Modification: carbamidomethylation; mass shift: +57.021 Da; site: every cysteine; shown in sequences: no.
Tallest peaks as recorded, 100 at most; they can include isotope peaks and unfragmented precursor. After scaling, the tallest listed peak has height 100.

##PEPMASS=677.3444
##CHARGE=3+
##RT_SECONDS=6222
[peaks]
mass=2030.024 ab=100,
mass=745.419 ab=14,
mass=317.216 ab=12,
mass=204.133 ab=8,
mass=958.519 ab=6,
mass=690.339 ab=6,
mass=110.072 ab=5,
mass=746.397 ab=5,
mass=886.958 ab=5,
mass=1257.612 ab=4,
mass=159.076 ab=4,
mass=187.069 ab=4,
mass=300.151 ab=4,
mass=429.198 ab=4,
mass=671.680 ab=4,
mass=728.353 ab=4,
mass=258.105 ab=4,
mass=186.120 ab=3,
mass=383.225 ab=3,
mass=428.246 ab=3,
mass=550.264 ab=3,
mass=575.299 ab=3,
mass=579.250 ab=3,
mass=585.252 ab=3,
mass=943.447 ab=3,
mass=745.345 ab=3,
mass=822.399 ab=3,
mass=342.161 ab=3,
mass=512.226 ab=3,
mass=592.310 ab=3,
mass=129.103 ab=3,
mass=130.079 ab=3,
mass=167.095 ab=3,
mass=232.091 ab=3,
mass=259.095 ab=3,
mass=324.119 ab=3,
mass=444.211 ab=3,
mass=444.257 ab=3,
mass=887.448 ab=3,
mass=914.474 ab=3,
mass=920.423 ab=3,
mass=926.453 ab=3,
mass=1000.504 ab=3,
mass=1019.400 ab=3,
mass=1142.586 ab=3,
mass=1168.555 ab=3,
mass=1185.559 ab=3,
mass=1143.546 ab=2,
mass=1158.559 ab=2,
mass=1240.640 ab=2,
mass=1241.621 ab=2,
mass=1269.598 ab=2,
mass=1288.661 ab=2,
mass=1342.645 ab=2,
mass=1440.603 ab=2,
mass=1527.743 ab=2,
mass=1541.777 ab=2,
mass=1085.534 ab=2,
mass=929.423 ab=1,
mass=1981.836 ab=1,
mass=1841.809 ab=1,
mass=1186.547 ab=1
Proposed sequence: DAASKREEGQGGVGLEEIGK
Conf.: highly likely
Calculated mass: 2029.0076 Da
Cleavages seen: 10 of 19
Precursor neutral mass: 2029.011 Da
Residues the ladder does not order: D1-A2, S4-E8, G9-Q10, G19-K20
Peak assignments: 745.419 -> y7+; 317.216 -> y3+; 204.133 -> y2+; 958.519 -> y10+; 886.958 -> y17++; 159.076 -> a2+; 187.069 -> b2+; 300.151 -> internal-GLE; 429.198 -> internal-GLEE; 671.680 -> precursor-NH3+++; 728.353 -> b15++; 258.105 -> b3+; 186.120 -> y2-H2O+; 428.246 -> y4-H2O+; 575.299 -> y5+; 585.252 -> b12-NH3++; 129.103 -> y1-H2O+; 444.211 -> b8++; 1168.555 -> b12-H2O+; 1342.645 -> b14+; 1186.547 -> b12+

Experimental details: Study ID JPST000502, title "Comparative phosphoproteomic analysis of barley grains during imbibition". Experimental condition: organism: Hordeum vulgare; strain: Golden Promise; material: embryo; extract: phosphopeptide enrichment (HAMMOC, titania). Digest: trypsin. The data come from TripleTOF 5600.